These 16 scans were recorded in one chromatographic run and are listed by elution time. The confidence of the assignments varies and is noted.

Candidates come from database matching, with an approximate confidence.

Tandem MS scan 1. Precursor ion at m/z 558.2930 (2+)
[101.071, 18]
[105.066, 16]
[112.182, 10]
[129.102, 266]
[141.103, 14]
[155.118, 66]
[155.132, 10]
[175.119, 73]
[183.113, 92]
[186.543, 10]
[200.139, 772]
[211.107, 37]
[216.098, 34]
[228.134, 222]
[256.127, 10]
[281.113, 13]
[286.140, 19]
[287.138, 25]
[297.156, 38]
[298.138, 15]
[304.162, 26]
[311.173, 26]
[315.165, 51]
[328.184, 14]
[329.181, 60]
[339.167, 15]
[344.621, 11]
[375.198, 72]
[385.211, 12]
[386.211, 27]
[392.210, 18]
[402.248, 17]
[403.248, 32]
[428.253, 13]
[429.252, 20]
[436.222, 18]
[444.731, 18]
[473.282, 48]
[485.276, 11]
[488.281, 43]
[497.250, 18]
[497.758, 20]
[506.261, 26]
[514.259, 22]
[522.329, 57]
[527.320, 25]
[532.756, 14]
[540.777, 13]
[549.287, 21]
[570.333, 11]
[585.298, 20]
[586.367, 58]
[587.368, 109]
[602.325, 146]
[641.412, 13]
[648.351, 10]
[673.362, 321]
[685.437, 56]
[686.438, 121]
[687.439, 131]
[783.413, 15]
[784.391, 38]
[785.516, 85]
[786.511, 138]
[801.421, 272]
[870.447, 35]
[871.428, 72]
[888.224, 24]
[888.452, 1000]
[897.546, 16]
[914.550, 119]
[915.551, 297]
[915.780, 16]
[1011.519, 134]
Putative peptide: NLSQANLAER [99%]
Molecular formula: C45H78N16O17
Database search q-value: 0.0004
Marked peaks: [(101.071, "imm Q"), (175.119, "y_1"), (200.139, "a_2"), (211.107, "b_2-NH3"), (216.098, "int SQ"), (228.134, "b_2"), (287.138, "y_2-NH3"), (297.156, "b_3-H2O"), (298.138, "b_3-NH3"), (304.162, "y_2"), (315.165, "b_3"), (375.198, "y_3"), (392.210, "y_7-H2O(2+)"), (444.731, "y_8(2+)"), (488.281, "y_4"), (514.259, "b_5"), (549.287, "prec-H2O(2+)"), (585.298, "y_5-NH3"), (602.325, "y_5"), (673.362, "y_6"), (783.413, "y_7-H2O"), (784.391, "y_7-NH3"), (801.421, "y_7"), (870.447, "y_8-H2O"), (871.428, "y_8-NH3"), (888.452, "y_8")]
Probable second peptide in the scan: AKEVVLAGAVR (2+, m/z 556.84): b_3 329.181, y_4 402.248, y_5 473.282, b_5 527.320, y_6 586.367, y_7 685.437

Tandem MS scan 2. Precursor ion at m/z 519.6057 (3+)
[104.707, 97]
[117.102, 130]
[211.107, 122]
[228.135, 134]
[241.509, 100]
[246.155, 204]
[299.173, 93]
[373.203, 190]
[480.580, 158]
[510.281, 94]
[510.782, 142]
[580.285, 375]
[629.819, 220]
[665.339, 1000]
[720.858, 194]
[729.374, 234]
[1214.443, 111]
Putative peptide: VQAVAVEDDRVEAR [90%]
Molecular formula: C64H109N21O24
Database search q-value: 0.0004
Marked peaks: [(211.107, "b_2-NH3"), (228.135, "b_2"), (246.155, "y_2"), (299.173, "b_3"), (373.203, "y_6(2+)"), (580.285, "y_10(2+)"), (629.819, "y_11(2+)"), (665.339, "y_12(2+)"), (720.858, "y_13-NH3(2+)"), (729.374, "y_13(2+)")]

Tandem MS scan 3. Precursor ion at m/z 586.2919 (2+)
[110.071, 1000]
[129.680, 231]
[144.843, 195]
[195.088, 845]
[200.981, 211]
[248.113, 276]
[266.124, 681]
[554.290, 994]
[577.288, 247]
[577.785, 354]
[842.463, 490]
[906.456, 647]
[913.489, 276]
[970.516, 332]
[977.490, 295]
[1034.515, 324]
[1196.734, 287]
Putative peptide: HGAPELSM[+15.9949]SVK [90%]
Molecular formula: C49H82N14O17S
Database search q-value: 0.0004
Marked peaks: [(110.071, "imm H"), (195.088, "b_2"), (248.113, "b_3-H2O"), (266.124, "b_3"), (554.290, "prec-CH4SO(2+)"), (577.288, "prec-H2O(2+)"), (577.785, "prec-NH3(2+)"), (842.463, "y_8-CH4SO"), (906.456, "y_8"), (970.516, "y_10-CH4SO"), (977.490, "y_9"), (1034.515, "y_10")]

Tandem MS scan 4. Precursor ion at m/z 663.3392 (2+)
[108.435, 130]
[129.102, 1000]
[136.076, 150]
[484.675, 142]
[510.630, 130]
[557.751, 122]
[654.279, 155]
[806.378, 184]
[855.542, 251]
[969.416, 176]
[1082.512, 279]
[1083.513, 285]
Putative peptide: KQEEGYAYIKP [90%]
Molecular formula: C61H92N14O19
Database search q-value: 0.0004
Marked peaks: [(136.076, "imm Y"), (806.378, "b_7"), (969.416, "b_8"), (1082.512, "b_9"), (1083.513, "b_9 isotope")]

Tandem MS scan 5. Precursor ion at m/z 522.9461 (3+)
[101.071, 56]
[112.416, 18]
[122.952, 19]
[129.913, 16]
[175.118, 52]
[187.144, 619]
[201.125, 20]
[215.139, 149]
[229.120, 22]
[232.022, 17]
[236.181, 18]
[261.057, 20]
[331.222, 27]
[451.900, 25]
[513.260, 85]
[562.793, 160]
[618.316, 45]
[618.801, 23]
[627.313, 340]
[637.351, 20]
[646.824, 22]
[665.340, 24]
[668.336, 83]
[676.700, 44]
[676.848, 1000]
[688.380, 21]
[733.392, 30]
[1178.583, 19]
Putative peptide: TIVEVAHEEVERR [99%]
Molecular formula: C66H111N21O23
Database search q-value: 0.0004
Marked peaks: [(175.118, "y_1"), (187.144, "a_2"), (201.125, "int VE-CO"), (215.139, "b_2"), (229.120, "int VE"), (331.222, "y_2"), (513.260, "y_8(2+)"), (562.793, "y_9(2+)"), (618.801, "b_11(2+)"), (627.313, "y_10(2+)"), (668.336, "y_11-NH3(2+)"), (676.848, "y_11(2+)"), (688.380, "y_5"), (733.392, "y_12(2+)")]

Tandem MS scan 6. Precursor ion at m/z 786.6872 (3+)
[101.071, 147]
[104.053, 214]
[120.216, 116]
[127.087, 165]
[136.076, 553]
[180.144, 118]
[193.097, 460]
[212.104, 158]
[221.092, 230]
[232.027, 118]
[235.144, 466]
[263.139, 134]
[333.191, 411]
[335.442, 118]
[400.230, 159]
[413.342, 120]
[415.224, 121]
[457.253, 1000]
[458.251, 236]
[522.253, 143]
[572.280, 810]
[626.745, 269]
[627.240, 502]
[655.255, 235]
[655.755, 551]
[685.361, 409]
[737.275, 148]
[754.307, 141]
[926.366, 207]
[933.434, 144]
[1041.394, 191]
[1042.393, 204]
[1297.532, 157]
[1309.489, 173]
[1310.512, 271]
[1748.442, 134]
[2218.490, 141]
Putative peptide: GYMTTVHAYTGDQM[+15.9949]TLDGPQR [90%]
Molecular formula: C99H152N28O35S2
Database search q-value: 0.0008
Marked peaks: [(101.071, "imm Q"), (104.053, "imm M"), (136.076, "imm Y"), (193.097, "a_2"), (221.092, "b_2"), (400.230, "y_3"), (457.253, "y_4"), (522.253, "y_9-H2O(2+)"), (572.280, "y_5"), (685.361, "y_6"), (933.434, "y_8"), (1297.532, "b_12")]

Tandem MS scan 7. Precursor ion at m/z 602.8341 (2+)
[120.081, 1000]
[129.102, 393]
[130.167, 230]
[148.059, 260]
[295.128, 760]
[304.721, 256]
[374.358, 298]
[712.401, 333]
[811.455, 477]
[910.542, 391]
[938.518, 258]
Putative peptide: VKNGEAIVVFE [90%]
Molecular formula: C55H89N13O17
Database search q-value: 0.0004
Marked peaks: [(120.081, "imm F"), (148.059, "y_1"), (295.128, "y_2"), (712.401, "b_7"), (811.455, "b_8"), (910.542, "b_9")]

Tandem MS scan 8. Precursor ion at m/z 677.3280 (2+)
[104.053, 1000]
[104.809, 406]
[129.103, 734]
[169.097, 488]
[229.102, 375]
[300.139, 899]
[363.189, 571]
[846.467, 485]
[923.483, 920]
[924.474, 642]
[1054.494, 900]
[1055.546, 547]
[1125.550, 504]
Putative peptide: MPAMGNIYISEK [90%]
Molecular formula: C59H96N14O18S2
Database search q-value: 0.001
Marked peaks: [(104.053, "imm M"), (129.103, "y_1-H2O"), (169.097, "int PA"), (229.102, "b_2"), (300.139, "b_3"), (363.189, "y_3"), (923.483, "y_8"), (1125.550, "y_10")]

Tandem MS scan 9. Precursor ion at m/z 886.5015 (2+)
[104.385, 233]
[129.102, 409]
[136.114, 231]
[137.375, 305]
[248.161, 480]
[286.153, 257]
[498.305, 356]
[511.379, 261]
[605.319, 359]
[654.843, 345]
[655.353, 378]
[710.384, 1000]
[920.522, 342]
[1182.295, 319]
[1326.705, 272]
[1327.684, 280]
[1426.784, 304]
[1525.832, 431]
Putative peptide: REVLPDPIYGSVVVTK [90%]
Molecular formula: C81H134N20O24
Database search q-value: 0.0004
Marked peaks: [(129.102, "y_1-H2O"), (248.161, "y_2"), (286.153, "b_2"), (498.305, "b_4"), (605.319, "b_11-H2O(2+)"), (710.384, "b_6"), (920.522, "b_8"), (1326.705, "b_12")]

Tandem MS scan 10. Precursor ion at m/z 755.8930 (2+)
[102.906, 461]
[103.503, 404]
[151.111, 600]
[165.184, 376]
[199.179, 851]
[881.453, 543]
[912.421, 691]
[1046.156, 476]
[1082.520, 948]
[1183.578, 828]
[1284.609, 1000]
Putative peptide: LLTTGLMEAGYDVK [90%]
Molecular formula: C67H111N15O22S
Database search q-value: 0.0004
Marked peaks: [(199.179, "a_2"), (912.421, "y_8"), (1082.520, "y_10"), (1183.578, "y_11"), (1284.609, "y_12")]

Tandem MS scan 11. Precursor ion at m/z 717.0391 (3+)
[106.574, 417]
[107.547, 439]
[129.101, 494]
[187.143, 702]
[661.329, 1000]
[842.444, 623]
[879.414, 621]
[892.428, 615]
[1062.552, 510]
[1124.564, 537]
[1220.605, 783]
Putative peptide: LREDLGGTITTLSMGPMQTK [60%]
Marked peaks: [(129.101, "y_1-H2O"), (661.329, "y_6"), (842.444, "b_8"), (879.414, "y_8")]

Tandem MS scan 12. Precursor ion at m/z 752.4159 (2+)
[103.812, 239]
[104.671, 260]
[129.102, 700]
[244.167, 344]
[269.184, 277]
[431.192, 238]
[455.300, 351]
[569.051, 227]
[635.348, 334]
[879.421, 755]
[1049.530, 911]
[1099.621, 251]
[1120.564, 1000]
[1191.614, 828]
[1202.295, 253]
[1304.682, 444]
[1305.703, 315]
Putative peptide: KALAAGIEDVVFDR [90%]
Molecular formula: C67H110N18O21
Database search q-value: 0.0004
Marked peaks: [(455.300, "b_5"), (635.348, "y_5"), (879.421, "y_7"), (1049.530, "y_9"), (1120.564, "y_10"), (1191.614, "y_11"), (1304.682, "y_12")]

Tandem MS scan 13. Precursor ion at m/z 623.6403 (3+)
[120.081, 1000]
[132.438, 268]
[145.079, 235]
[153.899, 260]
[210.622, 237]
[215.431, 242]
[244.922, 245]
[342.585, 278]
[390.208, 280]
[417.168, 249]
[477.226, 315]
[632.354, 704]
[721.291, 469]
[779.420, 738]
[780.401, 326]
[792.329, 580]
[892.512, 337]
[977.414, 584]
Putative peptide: RGASIFFINAAEDGMNR [90%]
Molecular formula: C80H125N25O25S
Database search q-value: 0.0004
Marked peaks: [(120.081, "imm F"), (390.208, "b_7(2+)"), (477.226, "y_4"), (632.354, "b_6"), (721.291, "y_6"), (779.420, "b_7"), (792.329, "y_7"), (892.512, "b_8"), (977.414, "y_9")]

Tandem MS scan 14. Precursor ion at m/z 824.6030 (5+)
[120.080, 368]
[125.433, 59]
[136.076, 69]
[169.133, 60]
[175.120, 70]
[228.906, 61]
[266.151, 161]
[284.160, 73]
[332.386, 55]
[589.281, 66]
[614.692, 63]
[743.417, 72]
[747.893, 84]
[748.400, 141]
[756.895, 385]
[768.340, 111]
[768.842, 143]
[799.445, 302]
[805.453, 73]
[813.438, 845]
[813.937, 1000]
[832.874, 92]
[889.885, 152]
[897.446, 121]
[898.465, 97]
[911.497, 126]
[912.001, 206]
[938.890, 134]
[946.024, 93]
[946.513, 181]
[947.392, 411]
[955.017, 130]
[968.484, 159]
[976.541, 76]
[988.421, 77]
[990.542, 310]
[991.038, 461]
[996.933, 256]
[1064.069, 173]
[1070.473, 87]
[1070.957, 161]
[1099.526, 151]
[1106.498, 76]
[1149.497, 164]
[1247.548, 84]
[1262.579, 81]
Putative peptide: EILRPVNRFEGNSIPVSAFVDNEDGTYMAGSSAYEKR [90%]
Molecular formula: C179H276N50O60S
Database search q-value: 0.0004
Marked peaks: [(120.080, "imm F"), (136.076, "imm Y"), (175.120, "y_1"), (266.151, "int PVS-H2O"), (284.160, "int PVS"), (747.893, "b_13-H2O(2+)"), (748.400, "b_13-NH3(2+)"), (756.895, "b_13(2+)"), (768.340, "y_14(2+)"), (768.842, "y_14(2+) isotope"), (805.453, "b_7-NH3"), (813.438, "b_14(2+)"), (813.937, "b_14(2+) isotope"), (832.874, "y_15(2+)"), (889.885, "y_16(2+)"), (897.446, "y_8"), (911.497, "b_16(2+)"), (912.001, "b_16(2+) isotope"), (938.890, "y_17-NH3(2+)"), (946.024, "b_17-H2O(2+)"), (946.513, "b_17-NH3(2+)"), (947.392, "y_17(2+)"), (955.017, "b_17(2+)"), (968.484, "y_9"), (988.421, "y_18-NH3(2+)"), (990.542, "b_18(2+)"), (991.038, "b_18(2+) isotope"), (996.933, "y_18(2+)"), (1064.069, "b_19(2+)"), (1070.473, "y_19(2+)"), (1099.526, "y_10"), (1149.497, "y_21(2+)"), (1247.548, "y_23(2+)"), (1262.579, "y_11")]

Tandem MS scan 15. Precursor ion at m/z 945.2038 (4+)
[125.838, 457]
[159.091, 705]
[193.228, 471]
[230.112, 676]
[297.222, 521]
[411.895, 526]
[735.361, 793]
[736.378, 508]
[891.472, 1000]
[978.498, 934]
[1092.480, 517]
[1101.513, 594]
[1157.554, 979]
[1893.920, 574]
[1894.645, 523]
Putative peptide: EFTQIYPKPGWVEHDPM[+15.9949]EIWATQSGVVSEAMAK [55%]
Marked peaks: [(159.091, "imm W"), (230.112, "int TQ"), (735.361, "y_7"), (891.472, "y_9"), (978.498, "y_10"), (1092.480, "b_18-NH3(2+)"), (1157.554, "b_19(2+)")]

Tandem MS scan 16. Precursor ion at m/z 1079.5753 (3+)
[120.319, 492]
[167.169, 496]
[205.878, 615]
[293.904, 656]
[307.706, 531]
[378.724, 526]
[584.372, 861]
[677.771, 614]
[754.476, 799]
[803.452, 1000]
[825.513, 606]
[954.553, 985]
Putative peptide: ALKYNGGVPKDELNNENLEALEAGLPNLLK [60%]
Marked peaks: [(584.372, "y_5"), (754.476, "y_7"), (825.513, "y_8"), (954.553, "y_9")]

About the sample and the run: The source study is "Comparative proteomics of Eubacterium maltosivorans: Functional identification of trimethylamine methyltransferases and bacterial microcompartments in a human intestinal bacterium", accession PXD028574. Derived from Eubacterium maltosivorans. Sample details: material: cells; medium: basal medium with 2.5 g/L peptone and 2.5 g/L yeast extract; treatment: betaine; dose: 20 mM; time: late exponential phase. The peptides come from proteins digested with trypsin. MS/MS on Orbitrap Exploris 480, fragmentation by HCD.